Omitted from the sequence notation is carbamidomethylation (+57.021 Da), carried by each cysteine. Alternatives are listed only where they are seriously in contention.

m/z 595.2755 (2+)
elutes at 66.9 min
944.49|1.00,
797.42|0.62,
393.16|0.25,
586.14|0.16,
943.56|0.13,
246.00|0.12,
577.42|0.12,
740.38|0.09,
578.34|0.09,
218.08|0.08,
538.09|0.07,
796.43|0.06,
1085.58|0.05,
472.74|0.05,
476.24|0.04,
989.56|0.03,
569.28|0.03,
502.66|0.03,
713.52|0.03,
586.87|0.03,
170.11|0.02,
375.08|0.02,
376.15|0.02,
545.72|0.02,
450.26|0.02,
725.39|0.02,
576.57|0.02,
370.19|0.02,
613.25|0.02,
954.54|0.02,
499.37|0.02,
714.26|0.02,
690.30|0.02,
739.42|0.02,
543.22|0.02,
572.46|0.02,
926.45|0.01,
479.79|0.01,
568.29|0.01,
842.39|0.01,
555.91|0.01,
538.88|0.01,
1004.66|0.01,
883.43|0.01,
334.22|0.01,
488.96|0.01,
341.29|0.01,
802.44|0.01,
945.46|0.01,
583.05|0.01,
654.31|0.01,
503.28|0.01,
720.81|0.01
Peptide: NMFGYTGTYK[Label:13C(6)15N(2)] (prob. 99%)
Modifications: a heavy SILAC label on K10
Monoisotopic mass: 1188.5365 Da
Error: -0.0 ppm
Intensity explained: 73%
From protein: Purine nucleoside phosphorylase DeoD-type (deoD, A0A0H3K9T7)
Position in protein: 47-56
Measured neutral mass: 1188.536 Da
Residues the ladder does not order: N1-M2, G7-K10
Annotation: y4 (476.24) | y5 (577.42) | y6 (740.38) | y7 (797.42) | y8 (944.49) | y8++ (472.74) | b2 (246.00) | b3 (393.16) | b4 (450.26) | b5 (613.25) | b6 (714.26) | b3-H2O (375.08) | a2 (218.08) | parent-H2O++ (586.14) | y8 iso1 (945.46)

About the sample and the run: The biological source of the sample is Staphylococcus aureus subsp. aureus str. Newman. Digestion was done with trypsin. The fragmentation method was CID. Fragment masses are of low resolution, good to about 0.5 m/z.